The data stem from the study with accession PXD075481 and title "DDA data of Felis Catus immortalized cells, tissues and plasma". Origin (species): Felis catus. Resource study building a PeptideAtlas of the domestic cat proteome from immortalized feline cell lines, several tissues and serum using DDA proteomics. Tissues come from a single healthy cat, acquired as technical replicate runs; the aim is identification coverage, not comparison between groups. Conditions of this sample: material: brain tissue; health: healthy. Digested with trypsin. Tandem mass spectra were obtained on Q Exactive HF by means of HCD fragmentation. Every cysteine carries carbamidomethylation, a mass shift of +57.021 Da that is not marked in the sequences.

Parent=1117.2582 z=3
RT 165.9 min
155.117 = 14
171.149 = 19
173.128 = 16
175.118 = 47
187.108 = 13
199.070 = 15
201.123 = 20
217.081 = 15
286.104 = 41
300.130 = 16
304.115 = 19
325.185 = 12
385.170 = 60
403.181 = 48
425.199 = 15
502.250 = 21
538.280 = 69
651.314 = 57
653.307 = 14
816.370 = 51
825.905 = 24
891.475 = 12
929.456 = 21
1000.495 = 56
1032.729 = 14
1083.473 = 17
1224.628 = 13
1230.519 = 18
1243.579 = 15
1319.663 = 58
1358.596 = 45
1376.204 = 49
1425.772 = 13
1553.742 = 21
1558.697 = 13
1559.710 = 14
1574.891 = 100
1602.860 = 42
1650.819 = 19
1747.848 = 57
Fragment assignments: y1 175.118; y5 651.314; y8 1083.473; y9 1230.519; y12 1553.742; y13 1650.819; y13(2+) 825.905; y14 1747.848; y23(2+) 1376.204; y24(2+) 1425.772; b3 300.130; b12 1319.663; b15 1602.860
Likeliest peptide: NGQSLVLPCRPPLGLPPPIIFWMDNSFQR, probability 90%
Chemical formula: C154H237N41O39S2
Matched intensity: 36%
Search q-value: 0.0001
Protein match: Neuronal cell adhesion molecule (NRCAM, A0ABI7X4R3)
Protein positions: 159-187
Organism: Felis catus
Measured neutral mass: 3348.753 Da
Residues whose order the peaks leave open: N1-Q3, S4-L5, L7-P12, L13-L15, P18-I20, W22-D24, N25-Q28